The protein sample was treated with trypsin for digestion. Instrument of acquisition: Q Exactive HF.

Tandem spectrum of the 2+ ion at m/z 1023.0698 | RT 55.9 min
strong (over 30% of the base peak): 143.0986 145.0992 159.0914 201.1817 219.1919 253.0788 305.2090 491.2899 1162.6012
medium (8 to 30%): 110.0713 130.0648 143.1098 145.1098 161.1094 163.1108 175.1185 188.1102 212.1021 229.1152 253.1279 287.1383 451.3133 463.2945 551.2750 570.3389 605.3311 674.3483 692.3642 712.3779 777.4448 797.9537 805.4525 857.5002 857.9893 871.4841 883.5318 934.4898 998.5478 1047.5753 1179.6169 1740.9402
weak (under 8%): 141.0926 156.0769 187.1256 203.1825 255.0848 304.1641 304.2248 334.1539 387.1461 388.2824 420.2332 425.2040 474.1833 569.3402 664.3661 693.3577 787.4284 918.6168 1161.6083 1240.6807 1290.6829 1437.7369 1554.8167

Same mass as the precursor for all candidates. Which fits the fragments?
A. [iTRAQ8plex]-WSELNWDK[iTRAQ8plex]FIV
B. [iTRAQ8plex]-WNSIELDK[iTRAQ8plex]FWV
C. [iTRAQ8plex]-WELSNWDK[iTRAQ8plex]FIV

B = [iTRAQ8plex]-WNSIELDK[iTRAQ8plex]FWV. The b and y ions that match come to 4 for A, 13 for B and 4 for C.

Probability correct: 99%
Ions assigned: 304.1641 y2; 883.5318 y4; 998.5478 y5; 1240.6807 y7; 491.2899 b1; 605.3311 b2; 692.3642 b3; 805.4525 b4; 934.4898 b5; 1047.5753 b6; 1162.6012 b7; 797.9537 b8^2+; 871.4841 b9^2+; 674.3483 b3-H2O; 463.2945 a1; 664.3661 a3; 159.0914 imm(W); 305.2090 intact tag